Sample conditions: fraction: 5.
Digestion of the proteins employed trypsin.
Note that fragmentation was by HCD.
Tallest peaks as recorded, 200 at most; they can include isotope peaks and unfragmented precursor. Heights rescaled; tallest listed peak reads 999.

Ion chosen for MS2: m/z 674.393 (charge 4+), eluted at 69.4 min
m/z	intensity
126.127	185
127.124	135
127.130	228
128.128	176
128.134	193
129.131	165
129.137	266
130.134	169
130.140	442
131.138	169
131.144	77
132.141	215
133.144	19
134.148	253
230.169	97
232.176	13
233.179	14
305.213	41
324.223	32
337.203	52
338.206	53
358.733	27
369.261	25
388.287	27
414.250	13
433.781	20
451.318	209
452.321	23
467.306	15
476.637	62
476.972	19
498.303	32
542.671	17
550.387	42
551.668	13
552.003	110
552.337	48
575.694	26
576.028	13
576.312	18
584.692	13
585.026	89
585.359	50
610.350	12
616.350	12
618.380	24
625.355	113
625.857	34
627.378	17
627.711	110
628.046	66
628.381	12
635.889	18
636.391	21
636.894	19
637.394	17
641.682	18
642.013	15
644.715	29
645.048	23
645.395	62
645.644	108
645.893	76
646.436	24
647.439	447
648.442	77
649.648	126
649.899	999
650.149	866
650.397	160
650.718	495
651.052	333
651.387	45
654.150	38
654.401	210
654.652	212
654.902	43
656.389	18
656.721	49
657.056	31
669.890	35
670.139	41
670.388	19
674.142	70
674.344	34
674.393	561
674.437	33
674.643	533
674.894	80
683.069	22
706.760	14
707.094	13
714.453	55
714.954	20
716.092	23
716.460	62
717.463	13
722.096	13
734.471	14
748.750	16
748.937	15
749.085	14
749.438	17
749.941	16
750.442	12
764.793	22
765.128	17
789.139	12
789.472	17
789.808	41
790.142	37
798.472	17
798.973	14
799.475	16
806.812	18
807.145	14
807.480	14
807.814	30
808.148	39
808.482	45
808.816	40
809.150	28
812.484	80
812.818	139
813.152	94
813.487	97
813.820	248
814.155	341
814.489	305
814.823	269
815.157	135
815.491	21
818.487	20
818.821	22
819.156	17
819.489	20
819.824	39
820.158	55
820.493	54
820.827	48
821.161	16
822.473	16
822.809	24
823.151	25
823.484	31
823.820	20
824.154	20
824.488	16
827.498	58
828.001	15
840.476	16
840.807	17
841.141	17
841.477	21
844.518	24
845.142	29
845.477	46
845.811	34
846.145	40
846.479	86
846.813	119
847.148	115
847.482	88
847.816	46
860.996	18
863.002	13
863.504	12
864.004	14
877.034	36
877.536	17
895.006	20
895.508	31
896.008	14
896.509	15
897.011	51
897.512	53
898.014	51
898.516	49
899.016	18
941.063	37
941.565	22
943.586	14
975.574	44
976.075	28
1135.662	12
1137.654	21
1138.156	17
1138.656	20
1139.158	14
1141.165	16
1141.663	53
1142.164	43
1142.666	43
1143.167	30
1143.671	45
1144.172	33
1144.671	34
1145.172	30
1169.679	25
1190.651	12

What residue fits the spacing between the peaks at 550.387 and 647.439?
They sit 97.052 apart, and that matches proline (P) (residue mass 97.053).

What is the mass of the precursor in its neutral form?
Take the m/z, subtract 1.00728, multiply what remains by 4, and you get 2693.543 Da.

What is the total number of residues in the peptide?
12 residues long.

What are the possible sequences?
- [+304.2071]-K[+304.2071]EEK[+304.2071]PEVQS[+79.9663]PVK[+304.2071] (0.99)

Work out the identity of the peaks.
reporter (126.127); reporter (127.124); reporter (127.130); reporter (128.128); reporter (128.134); reporter (129.131); reporter (129.137); reporter (130.134); reporter (130.140); reporter (131.138); reporter (131.144); reporter (132.141); reporter (133.144); reporter (134.148); tag ion (305.213); y3 2+ (324.223); y4-H3PO4 2+ (358.733); b1 2+ (369.261); b2 2+ (433.781); y1 (451.318); y1 isotope (452.321); b4 3+ (476.637); b4 3+ isotope (476.972); b3 2+ (498.303); y2 (550.387); b6 3+ (552.003); b6 3+ isotope (552.337); b7 3+ (585.026); b7 3+ isotope (585.359); b8 3+ (627.711); b8 3+ isotope (628.046); b8 3+ 2nd isotope (628.381); y3 (647.439); y3 isotope (648.442); precursor-H3PO4 4+ (649.899); precursor-H3PO4 4+ isotope (650.149); precursor-H3PO4 4+ 2nd isotope (650.397); precursor-H2O 4+ (669.890); precursor-NH3 4+ (670.139); precursor-NH3 4+ isotope (670.388); precursor 4+ (674.393); precursor 4+ isotope (674.643); precursor 4+ 2nd isotope (674.894); b4 2+ (714.453); b4 2+ isotope (714.954); y4-H3PO4 (716.460); y4-H3PO4 isotope (717.463); b11 3+ (748.750); b11 3+ isotope (749.085); b6-H2O 2+ (818.487); b6 2+ (827.498); b6 2+ isotope (828.001); y5-H3PO4 (844.518); b7 2+ (877.034); b7 2+ isotope (877.536); b8 2+ (941.063); b8 2+ isotope (941.565); y6-H3PO4 (943.586); b9-H3PO4 2+ (975.574); b9-H3PO4 2+ isotope (976.075); y8-H3PO4 (1169.679)

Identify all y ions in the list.
y1, y2 and y3.

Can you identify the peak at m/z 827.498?
The annotation at m/z 827.498 is b6 2+, which stands for the first 6 residues (KEEKPE), charge 2+.